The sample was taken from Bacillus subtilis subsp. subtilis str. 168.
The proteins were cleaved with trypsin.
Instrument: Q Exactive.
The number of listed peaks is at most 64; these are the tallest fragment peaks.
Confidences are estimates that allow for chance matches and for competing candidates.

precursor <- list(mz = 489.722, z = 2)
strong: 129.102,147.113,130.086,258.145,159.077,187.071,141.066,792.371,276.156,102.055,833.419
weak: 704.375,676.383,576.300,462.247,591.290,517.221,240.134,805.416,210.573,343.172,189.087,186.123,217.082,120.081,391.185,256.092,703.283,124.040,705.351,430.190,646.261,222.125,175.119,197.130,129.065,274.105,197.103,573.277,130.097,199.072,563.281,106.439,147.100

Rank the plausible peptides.
GESEGKDEK (confidence 0.99)

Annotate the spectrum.
E immonium: 102.055
y1-H2O: 129.102
y1-NH3: 130.086
y1: 147.113
a2: 159.077
internal GK: 186.123
b2: 187.071
internal ES-CO: 189.087
internal ES-H2O: 199.072
internal ES: 217.082
b3-H2O: 256.092
y2-H2O: 258.145
b3: 274.105
y2: 276.156
y3: 391.185
y5: 576.300
b7: 703.283
y6: 705.351
y7: 792.371

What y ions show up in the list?
y1, y2, y3, y5, y6 and y7.

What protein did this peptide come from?
Glucose-6-phosphate isomerase (pgi, P80860), residues 289 to 297.